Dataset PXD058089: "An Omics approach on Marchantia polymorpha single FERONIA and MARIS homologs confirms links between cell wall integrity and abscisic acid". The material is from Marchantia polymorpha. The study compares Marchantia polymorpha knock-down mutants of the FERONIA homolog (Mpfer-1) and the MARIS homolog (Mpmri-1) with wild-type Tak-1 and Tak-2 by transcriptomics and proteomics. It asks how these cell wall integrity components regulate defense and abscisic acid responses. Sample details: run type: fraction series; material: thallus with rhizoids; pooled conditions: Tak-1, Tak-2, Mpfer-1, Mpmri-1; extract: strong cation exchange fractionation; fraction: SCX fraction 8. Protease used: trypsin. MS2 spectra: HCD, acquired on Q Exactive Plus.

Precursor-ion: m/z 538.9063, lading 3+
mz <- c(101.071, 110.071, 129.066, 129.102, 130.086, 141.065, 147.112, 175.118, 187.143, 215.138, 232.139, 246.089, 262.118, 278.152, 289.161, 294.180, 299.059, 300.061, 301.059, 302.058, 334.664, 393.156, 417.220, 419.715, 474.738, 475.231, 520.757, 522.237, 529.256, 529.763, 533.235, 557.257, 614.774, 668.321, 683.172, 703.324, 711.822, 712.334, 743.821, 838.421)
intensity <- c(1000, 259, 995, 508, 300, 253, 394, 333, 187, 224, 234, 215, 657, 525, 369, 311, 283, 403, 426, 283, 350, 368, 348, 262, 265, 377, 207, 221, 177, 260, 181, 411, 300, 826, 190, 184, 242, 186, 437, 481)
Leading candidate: GAGGGSDM[Oxidation]QGLGGHQGGR (confident)
PTMs: oxidation on M8; Calculated monoisotopic mass: 1613.6965 Da; Precursor mass error: +0.4 ppm; Matched intensity: 51%; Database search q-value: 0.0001; Precursor neutral mass: 1613.697 Da
Assigned peaks: 175.12: y(1), 232.14: y(2), 289.16: y(3), 417.22: y(4), 668.32: y(7), 334.66: y(7)²⁺, 838.42: y(9), 419.72: y(9)²⁺, 557.26: y(11)²⁺, 614.77: y(12)²⁺, 743.82: y(16)²⁺, 129.07: b(2), 475.23: y(10)-NH3²⁺, 711.82: y(16)-CH4SO²⁺, 101.07: a(2), 533.24: precursor-NH3³⁺, 110.07: immonium H